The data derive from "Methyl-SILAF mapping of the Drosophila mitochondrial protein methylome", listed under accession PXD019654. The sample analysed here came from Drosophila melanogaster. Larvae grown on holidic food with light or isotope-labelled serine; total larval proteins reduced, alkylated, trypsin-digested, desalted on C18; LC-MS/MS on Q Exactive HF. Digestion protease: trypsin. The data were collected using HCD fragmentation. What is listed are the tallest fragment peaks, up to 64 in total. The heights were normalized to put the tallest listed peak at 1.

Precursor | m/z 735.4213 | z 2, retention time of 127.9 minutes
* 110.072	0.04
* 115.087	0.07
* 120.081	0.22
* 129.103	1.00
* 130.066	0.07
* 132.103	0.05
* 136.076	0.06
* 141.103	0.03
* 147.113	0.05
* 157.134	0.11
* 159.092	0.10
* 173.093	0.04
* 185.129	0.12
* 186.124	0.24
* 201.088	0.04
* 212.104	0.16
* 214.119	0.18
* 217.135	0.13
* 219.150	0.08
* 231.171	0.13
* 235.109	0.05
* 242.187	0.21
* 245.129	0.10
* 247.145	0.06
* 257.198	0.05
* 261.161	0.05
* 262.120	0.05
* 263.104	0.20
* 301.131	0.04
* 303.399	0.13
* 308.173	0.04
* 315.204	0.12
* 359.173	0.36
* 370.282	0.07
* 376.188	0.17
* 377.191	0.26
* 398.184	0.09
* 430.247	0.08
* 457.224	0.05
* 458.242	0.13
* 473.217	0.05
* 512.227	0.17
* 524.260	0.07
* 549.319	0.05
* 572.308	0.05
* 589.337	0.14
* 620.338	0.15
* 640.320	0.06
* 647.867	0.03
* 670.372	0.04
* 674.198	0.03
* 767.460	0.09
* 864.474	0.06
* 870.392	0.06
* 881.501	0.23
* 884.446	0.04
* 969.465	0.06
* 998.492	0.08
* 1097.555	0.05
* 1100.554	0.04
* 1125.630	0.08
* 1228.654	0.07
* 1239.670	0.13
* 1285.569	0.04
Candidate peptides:
1. LKKPNWNPFNVL, probability 99%
Precursor mass error: +6.1 ppm; Explained intensity: 37%; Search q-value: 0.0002; Stretches of unproven order: L1-K2, P4-W6, P8-F9
Peaks accounted for:
- internal-NPF, 359.173
- b7, 881.501
- imm(F), 120.081
- b2, 242.187
- internal-PNWN, 512.227
- b10++, 620.338
- y5, 589.337
- b10, 1239.670
- y2, 231.171
- internal-PFNV, 458.242
- imm(W), 159.092
- internal-PNW, 398.184
- b6, 767.460
- b9, 1125.630
- b3, 370.282
- y10, 1228.654
- b7-NH3, 864.474
- y5-NH3, 572.308
- y1, 132.103
- internal-NPFN, 473.217
- y9, 1100.554